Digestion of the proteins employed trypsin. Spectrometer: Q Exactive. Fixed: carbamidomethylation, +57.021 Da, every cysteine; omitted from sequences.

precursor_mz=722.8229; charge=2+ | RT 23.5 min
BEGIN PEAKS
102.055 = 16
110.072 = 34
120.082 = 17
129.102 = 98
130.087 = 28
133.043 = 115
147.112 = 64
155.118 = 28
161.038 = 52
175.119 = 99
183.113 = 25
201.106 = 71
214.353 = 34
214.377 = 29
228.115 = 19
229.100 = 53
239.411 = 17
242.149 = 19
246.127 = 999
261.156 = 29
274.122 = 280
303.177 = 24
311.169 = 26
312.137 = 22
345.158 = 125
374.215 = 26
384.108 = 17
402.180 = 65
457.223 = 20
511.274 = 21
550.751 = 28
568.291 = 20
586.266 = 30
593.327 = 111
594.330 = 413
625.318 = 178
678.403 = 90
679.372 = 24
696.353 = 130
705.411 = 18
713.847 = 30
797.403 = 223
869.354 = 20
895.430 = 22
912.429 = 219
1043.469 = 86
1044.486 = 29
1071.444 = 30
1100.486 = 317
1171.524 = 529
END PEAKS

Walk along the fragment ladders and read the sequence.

The precursor appears at m/z 722.8229 with charge 2+; its neutral mass is 1443.631 Da.

Start at 19.018 (water plus a proton) and follow the y series from the C-terminus:
y1 175.119: +156.101 = R
y2 303.177: +128.058 = Q
y3 374.215: +71.038 = A
y4 511.274: +137.059 = H
y5 568.291: +57.017 = G
y6 625.318: +57.027 = G
y7 696.353: +71.035 = A
y8 797.403: +101.050 = T
y9 912.429: +115.026 = D
y10 1043.469: +131.040 = M
y11 1100.486: +57.017 = G
y12 1171.524: +71.038 = A
Final y -> MH+: 273.11 = a gap consistent with C(+57.02) + L/I, or S + W

b ladder (N-terminus first), start = proton (1.007):
b2 274.122: +273.115 = a gap consistent with C(+57.02) + L/I, or S + W
b3 345.158: +71.036 = A
b4 402.180: +57.022 = G
b? 1071.444: +669.264 = a gap, not read here
Mass difference, last b ion to MH+ minus H2O: 355.18 = a gap, not read here

The steps fix (273.115 Da)AGMDTAGGHAQR, where a mass stands for residues that they leave open.

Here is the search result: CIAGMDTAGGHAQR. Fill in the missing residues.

C(+57.02)I weighs 273.115, for the gap of 273.115.
The whole peptide comes to 1443.635 Da, against 1443.631 measured.

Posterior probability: 0.99
Assignments: 110.072 = immonium H | 133.043 = a1 | 175.119 = y1 | 242.149 = int IAG | 246.127 = a2 | 274.122 = b2 | 303.177 = y2 | 345.158 = b3 | 374.215 = y3 | 402.180 = b4 | 511.274 = y4 | 550.751 = y11^2 | 568.291 = y5 | 586.266 = y12^2 | 625.318 = y6 | 696.353 = y7 | 797.403 = y8 | 912.429 = y9 | 1043.469 = y10 | 1071.444 = b11 | 1100.486 = y11 | 1171.524 = y12